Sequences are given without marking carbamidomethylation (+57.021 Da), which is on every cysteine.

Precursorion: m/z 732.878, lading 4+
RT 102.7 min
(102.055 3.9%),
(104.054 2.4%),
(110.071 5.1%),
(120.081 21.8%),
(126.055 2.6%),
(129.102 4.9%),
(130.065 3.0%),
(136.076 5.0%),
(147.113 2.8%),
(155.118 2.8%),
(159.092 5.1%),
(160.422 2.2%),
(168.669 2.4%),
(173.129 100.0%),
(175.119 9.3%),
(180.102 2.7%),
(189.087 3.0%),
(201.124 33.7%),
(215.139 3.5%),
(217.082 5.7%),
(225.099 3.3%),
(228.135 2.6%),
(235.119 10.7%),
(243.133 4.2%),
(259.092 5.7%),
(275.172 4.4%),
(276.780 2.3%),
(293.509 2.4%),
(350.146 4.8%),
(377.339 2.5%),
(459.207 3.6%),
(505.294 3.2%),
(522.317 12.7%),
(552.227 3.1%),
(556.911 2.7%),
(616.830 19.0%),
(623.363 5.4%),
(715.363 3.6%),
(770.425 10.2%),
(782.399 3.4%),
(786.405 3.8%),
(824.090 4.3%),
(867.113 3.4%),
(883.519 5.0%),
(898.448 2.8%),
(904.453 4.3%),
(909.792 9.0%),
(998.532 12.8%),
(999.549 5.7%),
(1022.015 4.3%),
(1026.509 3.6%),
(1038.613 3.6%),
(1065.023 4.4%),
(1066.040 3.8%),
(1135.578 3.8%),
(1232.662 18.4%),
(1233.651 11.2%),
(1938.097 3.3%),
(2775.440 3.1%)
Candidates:
1. SLEELNLSHNNLMSLPHDLFTPLHR with an M+1 precursor, probability 90%
Modified residues: none
Chemical formula: C129H203N37O39S
Backbone bonds with an ion: 12 of 24
Protein: Leucine-rich repeat-containing protein 4B (LRRC4B, Q9NT99)
Location: 278-302
Organism: Homo sapiens
Labelled peaks: [(102.055, "imm E"), (104.054, "imm M"), (110.071, "imm H"), (120.081, "imm F"), (173.129, "a2+"), (175.119, "y1+"), (201.124, "b2+"), (215.139, "int LE-CO"), (225.099, "int SH"), (228.135, "int LN"), (235.119, "int PH"), (243.133, "int LE"), (259.092, "int EE"), (350.146, "int PHD"), (459.207, "b4+"), (505.294, "y4-NH3+"), (522.317, "y4+"), (616.830, "y10++"), (623.363, "y5+"), (770.425, "y6+"), (782.399, "y13++"), (883.519, "y7+"), (909.792, "y23+++"), (998.532, "y8+"), (1065.023, "y18++"), (1135.578, "y9+"), (1232.662, "y10+")]

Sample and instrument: The sample was obtained from Homo sapiens. Sample conditions: material: cerebrospinal fluid; method: label-free nanoLC-MS/MS, Q Exactive DDA Top12. The experiment used HCD for fragmentation.